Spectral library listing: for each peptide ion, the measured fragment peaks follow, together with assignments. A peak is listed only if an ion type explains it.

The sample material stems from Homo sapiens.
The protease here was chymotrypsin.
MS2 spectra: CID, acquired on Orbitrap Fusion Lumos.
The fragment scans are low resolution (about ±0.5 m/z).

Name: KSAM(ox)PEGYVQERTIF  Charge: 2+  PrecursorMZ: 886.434
x:1338.73 RelativeIntensity:100 annotation:y11+
x:1339.73 RelativeIntensity:63 annotation:y11+ M+1
x:1112.60 RelativeIntensity:40 annotation:y9+
x:803.92 RelativeIntensity:33 annotation:b14++
x:1113.61 RelativeIntensity:19 annotation:y9+ M+1
x:793.51 RelativeIntensity:16 annotation:y6+
x:670.15 RelativeIntensity:13 annotation:y11++
x:892.51 RelativeIntensity:13 annotation:y7+
x:536.37 RelativeIntensity:12 annotation:y4+
Estimated confidence: almost certain

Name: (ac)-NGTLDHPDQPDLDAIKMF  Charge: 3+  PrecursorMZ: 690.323
x:952.69 RelativeIntensity:100 annotation:b17++ or y8+
x:878.23 RelativeIntensity:71 annotation:y15++
x:822.82 RelativeIntensity:53 annotation:b15++
x:525.35 RelativeIntensity:48 annotation:y9++
x:766.58 RelativeIntensity:48 annotation:b14++
x:724.44 RelativeIntensity:39 annotation:y6+
x:425.27 RelativeIntensity:39 annotation:y3+
x:887.16 RelativeIntensity:37 annotation:b16++
x:821.70 RelativeIntensity:34 annotation:y14++
x:1020.48 RelativeIntensity:31 annotation:b9+
x:297.25 RelativeIntensity:27 annotation:y2+
x:538.36 RelativeIntensity:24 annotation:y4+
x:609.38 RelativeIntensity:24 annotation:y5+
x:731.10 RelativeIntensity:24 annotation:b13++
x:664.49 RelativeIntensity:21 annotation:b12-H2O++
x:559.35 RelativeIntensity:20 annotation:b10++
x:616.78 RelativeIntensity:19 annotation:b11++
x:725.44 RelativeIntensity:18 annotation:y6+ M+1
x:837.48 RelativeIntensity:17 annotation:y7+
x:1021.49 RelativeIntensity:15 annotation:b9+ M+1
x:662.43 RelativeIntensity:14 annotation:b6-H2O+
x:520.33 RelativeIntensity:12 annotation:y4-H2O+
x:1049.53 RelativeIntensity:12 annotation:y9+
Estimated confidence: almost certain

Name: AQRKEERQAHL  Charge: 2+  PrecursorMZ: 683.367
x:617.87 RelativeIntensity:100 annotation:b10++
x:753.45 RelativeIntensity:76 annotation:y6+
x:613.42 RelativeIntensity:58 annotation:b5+
x:624.39 RelativeIntensity:49 annotation:y5+
x:1010.58 RelativeIntensity:44 annotation:y8+
x:742.39 RelativeIntensity:41 annotation:b6+
x:484.35 RelativeIntensity:37 annotation:b4+
x:754.42 RelativeIntensity:28 annotation:y6+ M+1
x:674.31 RelativeIntensity:26 annotation:precursor-H2O++
x:1011.57 RelativeIntensity:20 annotation:y8+ M+1
x:625.34 RelativeIntensity:20 annotation:y5+ M+1
x:584.10 RelativeIntensity:19 annotation:y9++
x:743.40 RelativeIntensity:17 annotation:b6+ M+1
x:614.36 RelativeIntensity:17 annotation:b5+ M+1
x:1080.65 RelativeIntensity:15 annotation:b9-NH3+
x:882.51 RelativeIntensity:14 annotation:y7+
x:356.24 RelativeIntensity:14 annotation:b3+
x:485.32 RelativeIntensity:13 annotation:b4+ M+1
x:898.55 RelativeIntensity:12 annotation:b7+
x:269.23 RelativeIntensity:11 annotation:y2+
x:468.29 RelativeIntensity:11 annotation:y4+
x:451.28 RelativeIntensity:11 annotation:y4-NH3+
Estimated confidence: almost certain